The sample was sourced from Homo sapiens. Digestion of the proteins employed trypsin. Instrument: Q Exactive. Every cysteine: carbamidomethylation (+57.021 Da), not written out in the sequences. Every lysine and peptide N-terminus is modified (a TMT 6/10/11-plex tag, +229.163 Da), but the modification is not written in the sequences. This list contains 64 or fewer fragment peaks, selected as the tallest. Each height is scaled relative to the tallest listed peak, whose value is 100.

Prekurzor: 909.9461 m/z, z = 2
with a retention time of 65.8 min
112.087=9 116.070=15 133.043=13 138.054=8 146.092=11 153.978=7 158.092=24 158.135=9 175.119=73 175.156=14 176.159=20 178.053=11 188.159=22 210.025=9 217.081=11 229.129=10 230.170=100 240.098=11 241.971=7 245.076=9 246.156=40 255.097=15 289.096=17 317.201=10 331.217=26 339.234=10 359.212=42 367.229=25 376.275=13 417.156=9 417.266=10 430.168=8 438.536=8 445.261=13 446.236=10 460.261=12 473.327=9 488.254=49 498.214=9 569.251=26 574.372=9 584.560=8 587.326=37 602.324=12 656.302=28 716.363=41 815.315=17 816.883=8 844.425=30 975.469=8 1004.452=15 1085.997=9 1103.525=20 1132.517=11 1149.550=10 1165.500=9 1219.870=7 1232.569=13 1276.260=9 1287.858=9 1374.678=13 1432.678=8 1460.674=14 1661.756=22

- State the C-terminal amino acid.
  Residue: arginine (R).

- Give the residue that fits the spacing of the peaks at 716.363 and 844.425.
  Here the gap is 128.062, a match for glutamine (Q) with its residue mass of 128.059.

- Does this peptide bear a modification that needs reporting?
  Nope.

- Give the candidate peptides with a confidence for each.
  {"EEVEQCQQLAEAR": "high"}

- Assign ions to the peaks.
  112.087: imm R-NH3, 133.043: imm C(cam), 158.092: y1-NH3, 175.119: y1, 229.129: y2-NH3, 230.170: intact tag, 246.156: y2, 289.096: int(QC), 331.217: a1, 359.212: b1, 417.156: int(QCQ), 446.236: y4, 460.261: a2, 488.254: b2, 587.326: b3, 716.363: b4, 844.425: b5, 975.469: y8, 1004.452: b6, 1103.525: y9, 1132.517: b7, 1232.569: y10, 1460.674: y12

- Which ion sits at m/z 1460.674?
  Peak m/z 1460.674 -> y12: the last 12 residues (EVEQCQQLAEAR), charge 1+.

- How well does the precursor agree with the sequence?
  The calculated value is m/z 909.9463, and the resulting error is -0.2 ppm.